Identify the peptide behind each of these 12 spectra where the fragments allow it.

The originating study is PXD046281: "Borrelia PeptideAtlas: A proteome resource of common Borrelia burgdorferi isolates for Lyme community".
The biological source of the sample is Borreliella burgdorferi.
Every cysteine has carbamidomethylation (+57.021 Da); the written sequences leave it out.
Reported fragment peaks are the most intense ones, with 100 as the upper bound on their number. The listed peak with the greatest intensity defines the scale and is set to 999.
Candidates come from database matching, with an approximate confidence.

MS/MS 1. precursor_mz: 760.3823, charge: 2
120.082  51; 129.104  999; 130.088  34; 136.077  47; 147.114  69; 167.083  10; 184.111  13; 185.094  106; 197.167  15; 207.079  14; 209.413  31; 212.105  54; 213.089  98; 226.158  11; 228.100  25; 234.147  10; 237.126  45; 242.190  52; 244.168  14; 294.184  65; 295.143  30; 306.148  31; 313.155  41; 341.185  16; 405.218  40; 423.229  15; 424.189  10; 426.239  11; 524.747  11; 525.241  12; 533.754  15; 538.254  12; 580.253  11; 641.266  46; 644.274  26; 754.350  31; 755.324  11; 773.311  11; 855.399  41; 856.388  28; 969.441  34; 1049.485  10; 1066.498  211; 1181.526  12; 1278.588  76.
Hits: unidentified

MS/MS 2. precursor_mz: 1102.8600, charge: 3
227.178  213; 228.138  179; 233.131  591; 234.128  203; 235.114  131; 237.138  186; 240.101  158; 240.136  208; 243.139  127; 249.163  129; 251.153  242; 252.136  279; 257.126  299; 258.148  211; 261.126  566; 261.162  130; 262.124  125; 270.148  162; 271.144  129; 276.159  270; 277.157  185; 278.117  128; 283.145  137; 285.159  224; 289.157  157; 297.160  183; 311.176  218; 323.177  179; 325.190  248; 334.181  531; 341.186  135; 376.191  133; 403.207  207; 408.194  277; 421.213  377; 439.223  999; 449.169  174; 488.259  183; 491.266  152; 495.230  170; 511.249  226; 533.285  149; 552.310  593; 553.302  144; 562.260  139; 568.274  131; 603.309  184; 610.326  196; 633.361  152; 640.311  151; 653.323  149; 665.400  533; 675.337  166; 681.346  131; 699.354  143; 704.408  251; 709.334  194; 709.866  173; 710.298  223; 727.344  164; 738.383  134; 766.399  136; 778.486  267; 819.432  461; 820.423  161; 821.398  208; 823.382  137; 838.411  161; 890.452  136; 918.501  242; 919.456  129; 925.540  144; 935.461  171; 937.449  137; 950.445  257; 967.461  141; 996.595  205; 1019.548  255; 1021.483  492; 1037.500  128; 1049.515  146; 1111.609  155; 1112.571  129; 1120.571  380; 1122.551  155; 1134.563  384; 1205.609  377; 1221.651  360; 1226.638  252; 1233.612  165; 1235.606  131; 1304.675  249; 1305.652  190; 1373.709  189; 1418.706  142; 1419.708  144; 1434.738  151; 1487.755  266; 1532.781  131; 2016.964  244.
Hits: no reliable match

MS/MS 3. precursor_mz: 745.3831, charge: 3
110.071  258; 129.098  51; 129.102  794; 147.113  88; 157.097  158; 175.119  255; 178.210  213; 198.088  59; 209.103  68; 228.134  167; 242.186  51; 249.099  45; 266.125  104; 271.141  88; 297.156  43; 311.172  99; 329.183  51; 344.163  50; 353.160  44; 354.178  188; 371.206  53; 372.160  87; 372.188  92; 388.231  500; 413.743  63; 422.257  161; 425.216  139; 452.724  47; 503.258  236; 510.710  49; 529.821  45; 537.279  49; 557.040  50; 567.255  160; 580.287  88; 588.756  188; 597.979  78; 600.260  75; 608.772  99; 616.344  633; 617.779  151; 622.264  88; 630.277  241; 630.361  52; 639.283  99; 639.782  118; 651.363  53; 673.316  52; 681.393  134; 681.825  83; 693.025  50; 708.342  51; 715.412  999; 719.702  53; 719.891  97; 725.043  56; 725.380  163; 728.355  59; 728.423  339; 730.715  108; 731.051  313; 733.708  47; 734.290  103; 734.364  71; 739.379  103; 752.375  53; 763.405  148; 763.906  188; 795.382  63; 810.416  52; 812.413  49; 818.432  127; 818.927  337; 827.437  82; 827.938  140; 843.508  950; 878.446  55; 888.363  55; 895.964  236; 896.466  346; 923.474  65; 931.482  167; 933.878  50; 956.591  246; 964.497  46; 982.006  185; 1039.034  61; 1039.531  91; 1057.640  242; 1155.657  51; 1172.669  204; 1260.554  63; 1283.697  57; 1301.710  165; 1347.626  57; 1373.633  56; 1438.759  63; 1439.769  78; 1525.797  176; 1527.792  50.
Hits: unassigned

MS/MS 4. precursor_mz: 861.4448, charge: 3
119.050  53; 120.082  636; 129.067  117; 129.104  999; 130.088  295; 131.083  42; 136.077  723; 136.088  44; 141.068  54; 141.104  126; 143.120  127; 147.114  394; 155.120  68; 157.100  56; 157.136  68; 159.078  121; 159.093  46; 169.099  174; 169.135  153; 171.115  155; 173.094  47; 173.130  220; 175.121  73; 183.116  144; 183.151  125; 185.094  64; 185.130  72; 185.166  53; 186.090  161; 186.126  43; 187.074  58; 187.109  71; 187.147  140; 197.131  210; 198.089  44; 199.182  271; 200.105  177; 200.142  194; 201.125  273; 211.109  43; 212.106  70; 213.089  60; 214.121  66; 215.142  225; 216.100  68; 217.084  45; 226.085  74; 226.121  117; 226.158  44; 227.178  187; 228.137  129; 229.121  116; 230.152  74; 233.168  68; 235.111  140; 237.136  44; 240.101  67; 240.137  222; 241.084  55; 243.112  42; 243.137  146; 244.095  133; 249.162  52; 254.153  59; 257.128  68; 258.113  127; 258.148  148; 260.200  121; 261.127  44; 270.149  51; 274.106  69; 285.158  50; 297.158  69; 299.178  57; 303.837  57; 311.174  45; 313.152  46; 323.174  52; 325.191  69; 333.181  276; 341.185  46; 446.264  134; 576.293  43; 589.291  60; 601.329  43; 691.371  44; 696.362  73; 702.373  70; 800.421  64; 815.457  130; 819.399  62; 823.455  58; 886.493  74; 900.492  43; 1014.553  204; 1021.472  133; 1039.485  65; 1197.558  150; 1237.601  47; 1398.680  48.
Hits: unknown

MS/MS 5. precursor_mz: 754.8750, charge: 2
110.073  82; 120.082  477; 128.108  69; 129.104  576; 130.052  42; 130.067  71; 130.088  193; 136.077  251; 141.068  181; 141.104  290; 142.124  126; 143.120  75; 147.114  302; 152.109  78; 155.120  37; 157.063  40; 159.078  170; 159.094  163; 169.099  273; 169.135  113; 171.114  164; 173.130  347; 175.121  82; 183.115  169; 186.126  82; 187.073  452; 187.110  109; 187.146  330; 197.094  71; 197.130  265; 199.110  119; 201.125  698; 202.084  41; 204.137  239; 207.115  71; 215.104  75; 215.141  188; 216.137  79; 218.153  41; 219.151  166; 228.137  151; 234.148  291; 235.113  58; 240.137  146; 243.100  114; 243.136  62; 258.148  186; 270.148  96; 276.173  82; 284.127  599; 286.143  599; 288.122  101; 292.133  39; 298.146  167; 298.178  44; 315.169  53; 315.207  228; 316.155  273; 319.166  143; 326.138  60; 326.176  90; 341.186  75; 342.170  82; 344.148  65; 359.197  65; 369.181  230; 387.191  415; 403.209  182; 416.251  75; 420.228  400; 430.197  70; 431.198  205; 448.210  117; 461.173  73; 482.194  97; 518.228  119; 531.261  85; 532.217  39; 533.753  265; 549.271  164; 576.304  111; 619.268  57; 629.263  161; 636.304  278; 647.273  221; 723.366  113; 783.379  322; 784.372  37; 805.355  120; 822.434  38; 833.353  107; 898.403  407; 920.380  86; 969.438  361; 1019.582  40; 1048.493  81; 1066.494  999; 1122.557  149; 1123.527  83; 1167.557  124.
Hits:
#1 (ac)-KSEDNRVEFQSK (confidence 98%)
Elemental formula: C63H101N19O24
Monoisotopic mass: 1507.7267 Da
Precursor mass error: +5.8 ppm
Bond coverage: 5 of 11
Residues whose order the peaks leave open: D4-Q10
Fragment matches: 147.11 y(1) | 234.15 y(2) | 1122.56 y(9) | 171.11 b(1) | 258.15 b(2) | 387.19 b(3) | 129.10 y(1)-H2O | 130.09 y(1)-NH3 | 216.14 y(2)-H2O | 240.14 b(2)-H2O | 369.18 b(3)-H2O | 143.12 a(1) | 359.20 a(3) | 120.08 imm F

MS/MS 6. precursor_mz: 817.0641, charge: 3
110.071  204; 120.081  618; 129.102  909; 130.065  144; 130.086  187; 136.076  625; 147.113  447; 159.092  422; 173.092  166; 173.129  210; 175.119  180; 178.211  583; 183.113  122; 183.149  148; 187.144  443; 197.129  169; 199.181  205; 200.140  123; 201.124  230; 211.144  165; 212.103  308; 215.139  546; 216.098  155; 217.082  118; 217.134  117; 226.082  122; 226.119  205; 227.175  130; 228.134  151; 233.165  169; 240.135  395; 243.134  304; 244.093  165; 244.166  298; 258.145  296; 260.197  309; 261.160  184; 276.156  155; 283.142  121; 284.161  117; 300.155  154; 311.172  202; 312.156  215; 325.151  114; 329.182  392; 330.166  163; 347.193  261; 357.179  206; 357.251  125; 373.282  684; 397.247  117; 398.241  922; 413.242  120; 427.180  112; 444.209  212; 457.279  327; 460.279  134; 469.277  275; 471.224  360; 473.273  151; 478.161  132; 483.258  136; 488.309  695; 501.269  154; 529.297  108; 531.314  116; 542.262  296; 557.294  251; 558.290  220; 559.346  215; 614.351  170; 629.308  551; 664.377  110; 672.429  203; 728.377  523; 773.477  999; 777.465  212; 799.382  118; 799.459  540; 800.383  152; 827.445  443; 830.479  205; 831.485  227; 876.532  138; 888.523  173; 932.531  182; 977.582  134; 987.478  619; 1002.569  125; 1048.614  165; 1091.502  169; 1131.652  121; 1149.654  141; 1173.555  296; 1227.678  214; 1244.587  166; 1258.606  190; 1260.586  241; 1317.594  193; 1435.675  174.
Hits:
#1 TLSQAIM(ox)SNEIAWCVVCAPGPK at M+1 (confidence 98%)
Elemental formula: C105H170N28O33S3
Monoisotopic mass: 2447.1647 Da
Bond coverage: 14 of 21
Residues whose order the peaks leave open: T1-L2, S3-A5, M7-E10, P19-G20
Fragment matches: 147.11 y(1) | 244.17 y(2) | 398.24 y(4) | 469.28 y(5) | 629.31 y(6) | 728.38 y(7) | 827.45 y(8) | 987.48 y(9) | 1173.56 y(10) | 1244.59 y(11) | 215.14 b(2) | 501.27 b(5) | 614.35 b(6) | 1091.50 b(10) | 129.10 y(1)-H2O | 130.09 y(1)-NH3 | 197.13 b(2)-H2O | 284.16 b(3)-H2O | 483.26 b(5)-H2O | 1258.61 b(12)-NH3 | 187.14 a(2) | 473.27 a(5) | 226.12 int(APG) | 311.17 int(LSQ-H2O) | 329.18 int(LSQ) | 357.18 int(NEI) | 444.21 int(SNEI) | 478.16 int(M(ox)SNE) | 159.09 imm W

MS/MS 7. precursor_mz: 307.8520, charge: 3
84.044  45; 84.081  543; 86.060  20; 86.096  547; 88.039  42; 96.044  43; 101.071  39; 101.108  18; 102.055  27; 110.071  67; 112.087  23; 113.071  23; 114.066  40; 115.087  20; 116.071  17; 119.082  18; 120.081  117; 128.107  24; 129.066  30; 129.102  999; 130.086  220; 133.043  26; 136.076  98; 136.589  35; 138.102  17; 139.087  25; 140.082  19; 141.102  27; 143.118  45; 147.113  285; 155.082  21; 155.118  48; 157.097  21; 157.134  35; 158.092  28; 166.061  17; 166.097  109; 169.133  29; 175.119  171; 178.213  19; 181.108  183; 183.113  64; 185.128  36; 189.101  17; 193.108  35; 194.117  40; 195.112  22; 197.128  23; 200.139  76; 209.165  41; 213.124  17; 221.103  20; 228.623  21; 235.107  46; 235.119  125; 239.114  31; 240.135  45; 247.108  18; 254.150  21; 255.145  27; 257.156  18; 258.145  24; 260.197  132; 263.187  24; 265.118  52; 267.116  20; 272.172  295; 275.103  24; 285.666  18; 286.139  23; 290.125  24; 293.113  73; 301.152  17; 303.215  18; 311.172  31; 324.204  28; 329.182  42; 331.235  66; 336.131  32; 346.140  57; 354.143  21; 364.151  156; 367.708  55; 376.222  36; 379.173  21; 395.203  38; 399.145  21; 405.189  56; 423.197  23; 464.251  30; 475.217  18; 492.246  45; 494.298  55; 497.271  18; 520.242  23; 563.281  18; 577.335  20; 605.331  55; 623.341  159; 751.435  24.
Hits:
#1 (ac)-KSAYVAKL (confidence 99%)
Elemental formula: C43H72N10O12
Monoisotopic mass: 920.5331 Da
Precursor mass error: +1.1 ppm
Bond coverage: 6 of 7
Residues whose order the peaks leave open: K7-L8
Fragment matches: 260.20 y(2) | 331.24 y(3) | 751.44 y(7) | 376.22 y(7)++ | 86.06 b(1)++ | 258.15 b(2) | 329.18 b(3) | 492.25 b(4) | 367.71 y(7)-NH3++ | 240.14 b(2)-H2O | 311.17 b(3)-H2O | 475.22 b(4)-NH3 | 143.12 a(1) | 464.25 a(4) | 84.08 imm K-NH3 | 86.10 imm L/I | 101.11 imm K | 136.08 imm Y

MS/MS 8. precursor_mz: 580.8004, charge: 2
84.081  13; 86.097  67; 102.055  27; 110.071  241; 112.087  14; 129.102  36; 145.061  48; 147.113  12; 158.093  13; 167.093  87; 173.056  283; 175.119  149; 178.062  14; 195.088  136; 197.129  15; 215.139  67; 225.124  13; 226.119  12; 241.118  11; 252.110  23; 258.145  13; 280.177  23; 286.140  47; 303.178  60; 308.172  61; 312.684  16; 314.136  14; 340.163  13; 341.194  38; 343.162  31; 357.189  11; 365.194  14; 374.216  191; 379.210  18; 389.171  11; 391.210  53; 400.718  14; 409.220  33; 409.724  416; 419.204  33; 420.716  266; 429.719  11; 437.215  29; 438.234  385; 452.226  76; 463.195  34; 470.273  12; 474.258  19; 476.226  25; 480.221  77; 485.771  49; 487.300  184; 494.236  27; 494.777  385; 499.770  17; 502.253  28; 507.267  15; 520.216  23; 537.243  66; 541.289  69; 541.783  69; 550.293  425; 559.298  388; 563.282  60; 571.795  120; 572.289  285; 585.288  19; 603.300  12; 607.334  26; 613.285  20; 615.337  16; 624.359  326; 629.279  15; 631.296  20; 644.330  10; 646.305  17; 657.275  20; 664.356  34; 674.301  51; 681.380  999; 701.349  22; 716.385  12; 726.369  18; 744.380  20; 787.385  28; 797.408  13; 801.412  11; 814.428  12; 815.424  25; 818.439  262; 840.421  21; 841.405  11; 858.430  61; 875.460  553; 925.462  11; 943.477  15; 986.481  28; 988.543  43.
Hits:
#1 (ac)-EIGHGHLAQR at M+1 (confidence 90%)
Elemental formula: C49H78N18O15
Monoisotopic mass: 1158.5894 Da
Bond coverage: 9 of 9
Residues whose order the peaks leave open: none
Fragment matches: 175.12 y(1) | 303.18 y(2) | 374.22 y(3) | 487.30 y(4) | 624.36 y(5) | 312.68 y(5)++ | 681.38 y(6) | 341.19 y(6)++ | 818.44 y(7) | 409.72 y(7)++ | 875.46 y(8) | 438.23 y(8)++ | 988.54 y(9) | 494.78 y(9)++ | 158.09 y(1)-NH3 | 357.19 y(3)-NH3 | 470.27 y(4)-NH3 | 607.33 y(5)-NH3 | 664.36 y(6)-NH3 | 801.41 y(7)-NH3 | 858.43 y(8)-NH3 | 429.72 y(8)-NH3++ | 571.80 prec-NH3++ | 167.09 int(GH-CO) | 195.09 int(GH) | 252.11 int(GHG) | 308.17 int(IGH) | 365.19 int(IGHG) | 379.21 int(GHLA) | 389.17 int(GHGH) | 86.10 imm L/I | 102.06 imm E | 110.07 imm H | 112.09 imm R-NH3 | 572.29 prec-NH3++ 13C

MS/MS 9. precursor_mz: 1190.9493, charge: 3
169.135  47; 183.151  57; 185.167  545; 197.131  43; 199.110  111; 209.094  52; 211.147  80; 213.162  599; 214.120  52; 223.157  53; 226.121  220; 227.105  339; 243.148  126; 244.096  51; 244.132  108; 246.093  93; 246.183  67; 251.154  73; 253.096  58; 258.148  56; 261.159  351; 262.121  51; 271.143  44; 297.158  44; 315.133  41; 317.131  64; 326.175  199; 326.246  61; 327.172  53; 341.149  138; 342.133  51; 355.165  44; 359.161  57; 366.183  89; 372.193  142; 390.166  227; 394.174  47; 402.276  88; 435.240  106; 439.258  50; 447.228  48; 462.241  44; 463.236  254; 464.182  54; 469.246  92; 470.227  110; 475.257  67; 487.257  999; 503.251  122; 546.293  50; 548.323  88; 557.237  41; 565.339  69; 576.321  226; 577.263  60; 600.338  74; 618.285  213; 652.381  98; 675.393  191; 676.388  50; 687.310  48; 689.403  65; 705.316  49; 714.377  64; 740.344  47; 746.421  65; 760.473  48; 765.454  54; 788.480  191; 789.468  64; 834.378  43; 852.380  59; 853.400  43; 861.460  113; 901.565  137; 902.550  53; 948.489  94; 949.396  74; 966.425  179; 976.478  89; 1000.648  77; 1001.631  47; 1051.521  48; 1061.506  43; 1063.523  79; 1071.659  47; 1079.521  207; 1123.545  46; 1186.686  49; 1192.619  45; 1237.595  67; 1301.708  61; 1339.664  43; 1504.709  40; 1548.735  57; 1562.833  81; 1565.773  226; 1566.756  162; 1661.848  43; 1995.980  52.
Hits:
#1 VILPLDHIVADDFNKNSIPEYIDSFNIPENK at M+1 (confidence 65%)
#2 VILPLDHIVADDFNKN(deam)SIPEYIDSFNIPENK (confidence 20%)
#3 VILPLDHIVADDFN(deam)KNSIPEYIDSFNIPENK (confidence 5%)
Fragment matches, taking the likeliest candidate: 261.16 y(2) | 487.26 y(4) | 244.13 y(4)++ | 600.34 y(5) | 714.38 y(6) | 861.46 y(7) | 948.49 y(8) | 1063.52 y(9) | 1339.66 y(11) | 1565.77 y(13) | 1061.51 y(18)++ | 1192.62 y(20)++ | 213.16 b(2) | 326.25 b(3) | 788.48 b(7) | 901.57 b(8) | 1000.65 b(9) | 1071.66 b(10) | 1186.69 b(11) | 1301.71 b(12) | 1562.83 b(14) | 243.15 y(2)-H2O | 372.19 y(3)-H2O | 469.25 y(4)-H2O | 470.23 y(4)-NH3 | 1548.74 y(13)-NH3 | 1661.85 y(14)-NH3 | 185.17 a(2) | 760.47 a(7) | 183.15 int(LP-CO) | 199.11 int(PE-CO) | 209.09 int(PE-H2O) | 211.15 int(LP) | 223.16 int(HI-CO) | 227.11 int(PE) | 244.10 int(EN) | 251.15 int(HI) | 253.10 int(DH) | 262.12 int(FN) | 326.18 int(PLD) | 341.15 int(PEN) | 366.18 int(LDH) | 390.17 int(PEY) | 439.26 int(LPLD) | 462.24 int(SFNI) | 463.24 int(PLDH) | 464.18 int(DSFN) | 503.25 int(IPEY) | 576.32 int(PLDHI) | 618.29 int(PEYID) | 675.39 int(PLDHIV) | 705.32 int(PEYIDS) | 676.39 int(PLDHIV) 13C | 1566.76 y(13) 13C

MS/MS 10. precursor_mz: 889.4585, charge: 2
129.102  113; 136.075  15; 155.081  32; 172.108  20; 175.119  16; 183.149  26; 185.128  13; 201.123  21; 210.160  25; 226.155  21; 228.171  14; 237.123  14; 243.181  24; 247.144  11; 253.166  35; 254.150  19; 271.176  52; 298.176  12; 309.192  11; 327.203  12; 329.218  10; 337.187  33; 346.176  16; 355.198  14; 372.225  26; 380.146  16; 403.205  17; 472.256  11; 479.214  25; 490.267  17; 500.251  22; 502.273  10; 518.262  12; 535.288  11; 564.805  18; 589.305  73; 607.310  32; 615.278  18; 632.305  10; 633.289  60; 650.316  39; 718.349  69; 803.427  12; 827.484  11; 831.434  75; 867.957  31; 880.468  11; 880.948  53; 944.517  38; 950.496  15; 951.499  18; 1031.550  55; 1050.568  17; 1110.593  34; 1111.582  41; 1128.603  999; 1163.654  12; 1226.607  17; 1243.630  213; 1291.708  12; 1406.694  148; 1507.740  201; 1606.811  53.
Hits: unassigned

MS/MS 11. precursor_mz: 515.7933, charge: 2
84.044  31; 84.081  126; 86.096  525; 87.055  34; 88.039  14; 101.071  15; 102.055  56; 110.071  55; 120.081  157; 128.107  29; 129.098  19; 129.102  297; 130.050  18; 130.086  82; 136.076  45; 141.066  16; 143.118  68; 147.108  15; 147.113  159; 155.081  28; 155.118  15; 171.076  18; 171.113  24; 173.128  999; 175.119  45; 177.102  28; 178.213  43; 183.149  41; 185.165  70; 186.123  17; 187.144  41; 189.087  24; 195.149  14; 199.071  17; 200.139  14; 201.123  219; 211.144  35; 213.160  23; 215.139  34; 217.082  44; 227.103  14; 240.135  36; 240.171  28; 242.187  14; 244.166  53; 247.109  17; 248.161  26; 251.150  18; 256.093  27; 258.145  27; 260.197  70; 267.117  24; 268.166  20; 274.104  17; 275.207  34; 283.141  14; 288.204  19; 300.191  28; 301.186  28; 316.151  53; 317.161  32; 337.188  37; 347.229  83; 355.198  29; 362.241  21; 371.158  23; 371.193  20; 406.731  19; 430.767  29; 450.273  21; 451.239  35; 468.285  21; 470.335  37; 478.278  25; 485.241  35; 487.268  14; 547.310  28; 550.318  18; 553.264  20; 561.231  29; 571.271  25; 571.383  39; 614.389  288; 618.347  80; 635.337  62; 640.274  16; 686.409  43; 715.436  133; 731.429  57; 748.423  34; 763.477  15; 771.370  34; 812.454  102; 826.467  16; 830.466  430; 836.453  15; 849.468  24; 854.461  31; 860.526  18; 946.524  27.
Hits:
#1 SIN(deam)TPGISLK (confidence 99%)
Elemental formula: C45H79N11O16
Monoisotopic mass: 1029.5706 Da
Precursor mass error: +1.4 ppm
Bond coverage: 7 of 9
Residues whose order the peaks leave open: S1-I2, P5-G6
Fragment matches: 147.11 y(1) | 260.20 y(2) | 347.23 y(3) | 614.39 y(6) | 715.44 y(7) | 830.47 y(8) | 201.12 b(2) | 316.15 b(3) | 571.27 b(6) | 129.10 y(1)-H2O | 130.09 y(1)-NH3 | 242.19 y(2)-H2O | 812.45 y(8)-H2O | 406.73 y(8)-H2O++ | 553.26 b(6)-H2O | 173.13 a(2) | 143.12 int(GI-CO) | 155.08 int(PG) | 171.11 int(GI) | 189.09 int(N(deam)T-CO) | 199.07 int(N(deam)T-H2O) | 217.08 int(N(deam)T) | 240.14 int(GIS-H2O) | 258.15 int(GIS) | 268.17 int(PGI) | 355.20 int(PGIS) | 371.16 int(N(deam)TPG) | 468.29 int(PGISL) | 84.08 imm K-NH3 | 86.10 imm L/I

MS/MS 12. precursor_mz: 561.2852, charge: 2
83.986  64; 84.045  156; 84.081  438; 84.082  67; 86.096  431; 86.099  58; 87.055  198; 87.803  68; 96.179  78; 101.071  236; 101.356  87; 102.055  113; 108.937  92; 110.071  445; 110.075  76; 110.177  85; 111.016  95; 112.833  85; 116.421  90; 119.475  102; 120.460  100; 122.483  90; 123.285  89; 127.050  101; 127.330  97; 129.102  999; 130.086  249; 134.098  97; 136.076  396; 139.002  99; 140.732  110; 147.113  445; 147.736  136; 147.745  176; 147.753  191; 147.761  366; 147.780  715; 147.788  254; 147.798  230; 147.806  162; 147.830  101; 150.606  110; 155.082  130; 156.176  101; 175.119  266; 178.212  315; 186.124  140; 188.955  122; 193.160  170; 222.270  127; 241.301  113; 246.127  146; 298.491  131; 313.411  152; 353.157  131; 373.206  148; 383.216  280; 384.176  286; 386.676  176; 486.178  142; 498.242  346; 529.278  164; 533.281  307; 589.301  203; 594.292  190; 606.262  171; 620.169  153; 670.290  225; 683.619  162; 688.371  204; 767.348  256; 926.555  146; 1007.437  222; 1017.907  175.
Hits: no confident match